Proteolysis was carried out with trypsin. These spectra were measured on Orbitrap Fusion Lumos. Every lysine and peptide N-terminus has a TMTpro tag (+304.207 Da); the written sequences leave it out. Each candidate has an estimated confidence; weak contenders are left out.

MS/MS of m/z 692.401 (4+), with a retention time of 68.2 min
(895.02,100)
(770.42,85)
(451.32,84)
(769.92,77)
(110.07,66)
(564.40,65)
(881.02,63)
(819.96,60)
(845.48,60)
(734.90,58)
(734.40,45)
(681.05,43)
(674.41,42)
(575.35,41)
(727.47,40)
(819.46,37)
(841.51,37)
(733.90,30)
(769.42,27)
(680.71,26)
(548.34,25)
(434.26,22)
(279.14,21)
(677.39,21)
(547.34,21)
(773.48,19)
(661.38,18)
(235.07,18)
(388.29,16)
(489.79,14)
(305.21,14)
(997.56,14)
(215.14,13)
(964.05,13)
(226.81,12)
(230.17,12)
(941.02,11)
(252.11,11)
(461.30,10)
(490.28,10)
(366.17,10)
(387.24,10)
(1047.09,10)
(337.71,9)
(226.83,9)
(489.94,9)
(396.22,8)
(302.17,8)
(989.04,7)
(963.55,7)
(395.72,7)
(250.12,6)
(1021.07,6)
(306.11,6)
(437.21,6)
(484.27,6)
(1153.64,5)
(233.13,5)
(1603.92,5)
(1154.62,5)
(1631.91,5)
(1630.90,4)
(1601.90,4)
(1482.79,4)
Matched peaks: 895.02 is b15++ | 451.32 is y1+ | 110.07 is immonium H | 564.40 is y2+ | 845.48 is b14++ | 681.05 is b17+++ isotope | 674.41 is b4+ | 575.35 is b3+ | 727.47 is y3+ | 841.51 is y4+ | 680.71 is b17+++ | 773.48 is b5+ | 489.79 is y5++ | 305.21 is cleaved tag | 997.56 is y15++ | 215.14 is internal LT | 964.05 is b16++ isotope | 941.02 is y14++ | 252.11 is internal HN | 461.30 is b2+ | 1047.09 is y16++ | 989.04 is y15-NH3++ | 963.55 is b16++ | 1153.64 is y18++
Proposed sequence: GVNVVLTTGRPYAGVHNYLK, 99%
Mods: only the fixed ones; Chemical formula: C114[13C]14H206N30[15N]4O33; Calculated mass: 2765.5838 Da; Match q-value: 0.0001